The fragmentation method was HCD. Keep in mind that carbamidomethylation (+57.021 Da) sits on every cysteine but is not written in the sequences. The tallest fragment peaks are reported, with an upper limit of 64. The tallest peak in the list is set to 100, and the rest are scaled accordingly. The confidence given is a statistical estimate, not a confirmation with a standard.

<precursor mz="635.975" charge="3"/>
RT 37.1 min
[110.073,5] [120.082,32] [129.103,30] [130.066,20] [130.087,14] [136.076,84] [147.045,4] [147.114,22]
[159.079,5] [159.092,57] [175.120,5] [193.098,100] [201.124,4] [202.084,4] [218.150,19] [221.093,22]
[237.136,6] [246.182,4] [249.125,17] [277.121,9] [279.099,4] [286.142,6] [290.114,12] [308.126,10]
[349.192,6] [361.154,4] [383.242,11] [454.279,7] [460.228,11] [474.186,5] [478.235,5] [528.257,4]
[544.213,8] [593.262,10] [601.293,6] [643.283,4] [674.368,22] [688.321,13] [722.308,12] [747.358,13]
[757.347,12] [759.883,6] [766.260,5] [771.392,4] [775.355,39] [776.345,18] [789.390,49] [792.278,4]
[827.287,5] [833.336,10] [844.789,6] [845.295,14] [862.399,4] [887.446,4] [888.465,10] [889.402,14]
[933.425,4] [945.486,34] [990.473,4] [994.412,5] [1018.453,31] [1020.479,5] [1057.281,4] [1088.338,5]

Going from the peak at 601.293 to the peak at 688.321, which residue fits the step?
Subtraction gives 87.028, which matches the residue mass of serine (S) (87.032).

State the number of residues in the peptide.
Residues: 17.

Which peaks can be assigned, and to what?
int GY-CO	193.098
imm Y	136.076
imm W	159.092
y7+	789.390
b7+	775.355
y9+	945.486
b9+	1018.453
y1-H2O+	129.103
int GY	221.093
y1+	147.114
y6+	674.368
y1-NH3+	130.087
b6+	688.321
a7+	747.358
b7-H2O+	757.347
y3+	383.242
y8+	888.465
y4+	454.279
int HV	237.136
b5+	601.293
imm H	110.073
int NS	202.084
y2+	246.182
y7-H2O+	771.392
int SSW	361.154

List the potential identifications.
RNSWGSSWGVDGYAHVK
ID confidence: 99%
Runners-up: none

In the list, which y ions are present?
y1, y2, y3, y4, y6, y7, y8 and y9.

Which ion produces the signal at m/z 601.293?
It is b5+ at m/z 601.293: the first 5 residues (RNSWG), charge 1+.